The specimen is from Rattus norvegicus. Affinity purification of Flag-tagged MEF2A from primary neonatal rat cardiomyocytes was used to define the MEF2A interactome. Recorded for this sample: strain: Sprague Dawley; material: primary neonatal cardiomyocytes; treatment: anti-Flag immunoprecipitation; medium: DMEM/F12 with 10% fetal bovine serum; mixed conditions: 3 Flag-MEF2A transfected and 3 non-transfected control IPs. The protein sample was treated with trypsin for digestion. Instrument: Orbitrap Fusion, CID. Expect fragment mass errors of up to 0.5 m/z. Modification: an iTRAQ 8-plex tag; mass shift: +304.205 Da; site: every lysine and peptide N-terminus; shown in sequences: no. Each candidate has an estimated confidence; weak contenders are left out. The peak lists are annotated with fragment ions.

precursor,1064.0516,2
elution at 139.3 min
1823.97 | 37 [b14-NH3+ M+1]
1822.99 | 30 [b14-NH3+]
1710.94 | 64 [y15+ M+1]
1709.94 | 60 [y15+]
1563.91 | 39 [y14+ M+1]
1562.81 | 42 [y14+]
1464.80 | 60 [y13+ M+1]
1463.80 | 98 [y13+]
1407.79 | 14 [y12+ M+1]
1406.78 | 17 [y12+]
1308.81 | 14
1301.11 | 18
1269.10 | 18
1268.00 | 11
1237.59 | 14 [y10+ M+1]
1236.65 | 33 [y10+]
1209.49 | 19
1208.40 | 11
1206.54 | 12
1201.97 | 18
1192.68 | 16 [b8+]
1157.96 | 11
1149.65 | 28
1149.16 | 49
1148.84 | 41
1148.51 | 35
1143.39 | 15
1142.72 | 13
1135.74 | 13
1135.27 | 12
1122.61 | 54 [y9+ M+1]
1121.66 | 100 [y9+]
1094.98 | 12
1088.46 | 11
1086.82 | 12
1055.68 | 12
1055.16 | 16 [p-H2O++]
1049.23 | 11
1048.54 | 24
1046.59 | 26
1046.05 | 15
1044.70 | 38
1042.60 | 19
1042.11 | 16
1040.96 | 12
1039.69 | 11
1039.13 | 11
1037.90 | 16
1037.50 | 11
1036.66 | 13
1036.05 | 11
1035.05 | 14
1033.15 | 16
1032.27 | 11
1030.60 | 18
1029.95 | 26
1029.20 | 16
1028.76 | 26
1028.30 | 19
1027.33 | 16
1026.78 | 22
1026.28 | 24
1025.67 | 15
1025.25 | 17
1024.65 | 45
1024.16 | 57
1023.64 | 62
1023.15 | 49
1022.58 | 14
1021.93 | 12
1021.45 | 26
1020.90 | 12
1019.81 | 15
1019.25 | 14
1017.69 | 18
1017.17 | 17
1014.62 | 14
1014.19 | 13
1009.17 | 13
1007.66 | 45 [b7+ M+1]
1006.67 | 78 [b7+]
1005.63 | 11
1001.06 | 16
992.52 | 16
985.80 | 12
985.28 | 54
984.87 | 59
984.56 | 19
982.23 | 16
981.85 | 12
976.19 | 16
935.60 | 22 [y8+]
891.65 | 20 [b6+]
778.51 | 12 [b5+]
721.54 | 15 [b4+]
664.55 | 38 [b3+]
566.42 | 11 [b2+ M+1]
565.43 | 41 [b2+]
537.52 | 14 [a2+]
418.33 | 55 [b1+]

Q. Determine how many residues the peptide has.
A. It has 16 residues.

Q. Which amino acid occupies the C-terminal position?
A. R (arginine).

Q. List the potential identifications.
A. LFVGGLDWSTTQETLR 99%